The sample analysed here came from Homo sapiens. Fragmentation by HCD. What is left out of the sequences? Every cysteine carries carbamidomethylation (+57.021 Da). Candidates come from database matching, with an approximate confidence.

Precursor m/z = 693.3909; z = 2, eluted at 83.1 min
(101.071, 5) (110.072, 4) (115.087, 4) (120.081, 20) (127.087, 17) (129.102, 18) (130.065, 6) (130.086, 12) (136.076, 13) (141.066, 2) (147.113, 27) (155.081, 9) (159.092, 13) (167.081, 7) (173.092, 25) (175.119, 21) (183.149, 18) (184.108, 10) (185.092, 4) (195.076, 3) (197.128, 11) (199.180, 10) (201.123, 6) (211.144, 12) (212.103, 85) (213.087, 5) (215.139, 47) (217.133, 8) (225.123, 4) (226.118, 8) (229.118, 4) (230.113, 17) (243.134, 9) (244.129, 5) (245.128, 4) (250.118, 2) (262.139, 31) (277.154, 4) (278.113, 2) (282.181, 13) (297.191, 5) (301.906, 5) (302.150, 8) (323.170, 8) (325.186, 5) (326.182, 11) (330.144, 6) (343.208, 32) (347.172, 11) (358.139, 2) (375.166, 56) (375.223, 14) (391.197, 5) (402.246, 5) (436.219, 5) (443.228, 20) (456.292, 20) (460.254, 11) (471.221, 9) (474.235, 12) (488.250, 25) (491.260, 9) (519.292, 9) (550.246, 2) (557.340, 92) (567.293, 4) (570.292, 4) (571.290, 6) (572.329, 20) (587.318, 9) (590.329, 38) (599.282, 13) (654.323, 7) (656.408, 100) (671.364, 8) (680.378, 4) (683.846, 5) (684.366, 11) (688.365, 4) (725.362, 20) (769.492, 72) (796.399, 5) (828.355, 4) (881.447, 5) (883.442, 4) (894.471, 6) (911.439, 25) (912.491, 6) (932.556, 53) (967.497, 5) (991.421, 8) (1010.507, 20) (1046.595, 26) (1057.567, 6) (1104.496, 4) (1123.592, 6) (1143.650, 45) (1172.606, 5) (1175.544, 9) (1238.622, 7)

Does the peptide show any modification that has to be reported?
Modifications to report: none.

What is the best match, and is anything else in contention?
ELPNYLVTLPAR - 0.99

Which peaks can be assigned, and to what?
136.076 (immonium Y) | 175.119 (y(1)) | 215.139 (a(2)) | 225.123 (b(2)-H2O) | 243.134 (b(2)) | 282.181 (int LPA) | 325.186 (int LPN) | 326.182 (y(3)-NH3) | 343.208 (y(3)) | 375.166 (int PNY) | 391.197 (int NYL) | 436.219 (b(4)-H2O) | 456.292 (y(4)) | 488.250 (int LPNY) | 557.340 (y(5)) | 572.329 (y(10)^2+) | 587.318 (int PNYLV) | 599.282 (b(5)-H2O) | 656.408 (y(6)) | 688.365 (int PNYLVT) | 769.492 (y(7)) | 932.556 (y(8)) | 1046.595 (y(9)) | 1123.592 (b(10)-NH3) | 1143.650 (y(10))

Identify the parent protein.
Alpha-2-macroglobulin-like protein 1 (A2ML1, A8K2U0), residues 19 to 30.

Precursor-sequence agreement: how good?
Theoretical m/z = 693.3930, thus error = -3.0 ppm.